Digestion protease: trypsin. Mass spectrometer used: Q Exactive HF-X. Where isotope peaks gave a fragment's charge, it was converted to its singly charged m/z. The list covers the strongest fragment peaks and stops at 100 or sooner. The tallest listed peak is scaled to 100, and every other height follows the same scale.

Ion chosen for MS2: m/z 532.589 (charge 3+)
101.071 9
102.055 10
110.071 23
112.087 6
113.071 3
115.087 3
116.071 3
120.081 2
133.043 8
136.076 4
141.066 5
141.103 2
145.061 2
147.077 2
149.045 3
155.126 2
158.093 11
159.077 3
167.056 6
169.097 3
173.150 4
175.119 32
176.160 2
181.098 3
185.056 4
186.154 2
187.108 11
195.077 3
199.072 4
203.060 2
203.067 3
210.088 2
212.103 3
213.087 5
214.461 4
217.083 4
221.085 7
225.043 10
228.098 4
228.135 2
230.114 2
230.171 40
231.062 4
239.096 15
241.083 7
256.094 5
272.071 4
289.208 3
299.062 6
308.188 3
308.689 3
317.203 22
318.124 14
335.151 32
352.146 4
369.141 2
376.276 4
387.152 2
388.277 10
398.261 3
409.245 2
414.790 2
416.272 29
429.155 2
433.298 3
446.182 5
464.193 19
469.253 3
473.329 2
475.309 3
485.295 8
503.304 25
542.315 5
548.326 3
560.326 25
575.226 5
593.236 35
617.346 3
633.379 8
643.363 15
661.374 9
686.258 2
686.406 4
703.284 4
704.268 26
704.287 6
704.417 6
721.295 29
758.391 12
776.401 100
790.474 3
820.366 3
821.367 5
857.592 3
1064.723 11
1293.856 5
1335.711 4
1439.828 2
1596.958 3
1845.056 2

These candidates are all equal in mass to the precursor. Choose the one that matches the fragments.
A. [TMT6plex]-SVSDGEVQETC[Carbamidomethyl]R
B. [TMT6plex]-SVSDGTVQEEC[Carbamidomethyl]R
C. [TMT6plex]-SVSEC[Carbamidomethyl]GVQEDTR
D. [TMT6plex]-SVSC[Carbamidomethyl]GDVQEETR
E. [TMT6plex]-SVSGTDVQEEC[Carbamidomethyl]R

Choose E, [TMT6plex]-SVSGTDVQEEC[Carbamidomethyl]R. Matched b and y ions per candidate: 5 for A, 10 for B, 4 for C, 4 for D and 12 for E.

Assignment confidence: near certain, 99%
What each peak is: {"175.119": "y(1)", "335.151": "y(2)", "464.193": "y(3)", "593.236": "y(4)", "721.295": "y(5)", "820.366": "y(6)", "317.203": "b(1)", "416.272": "b(2)", "503.304": "b(3)", "560.326": "b(4)", "661.374": "b(5)", "776.401": "b(6)", "158.093": "y(1)-NH3", "318.124": "y(2)-NH3", "446.182": "y(3)-H2O", "575.226": "y(4)-H2O", "703.284": "y(5)-H2O", "704.268": "y(5)-NH3", "352.146": "y(5)-H2O++", "398.261": "b(2)-H2O", "485.295": "b(3)-H2O", "542.315": "b(4)-H2O", "643.363": "b(5)-H2O", "758.391": "b(6)-H2O", "289.208": "a(1)", "388.277": "a(2)", "475.309": "a(3)", "633.379": "a(5)", "141.066": "int. GT-H2O", "145.061": "int. SG", "159.077": "int. GT", "169.097": "int. VS-H2O", "187.108": "int. VS", "199.072": "int. TD-H2O", "217.083": "int. TD", "228.135": "int. VQ", "369.141": "int. QEE-H2O", "387.152": "int. QEE", "101.071": "immonium Q", "102.055": "immonium E", "112.087": "immonium R-NH3", "133.043": "immonium C(cam)", "230.171": "intact tag"}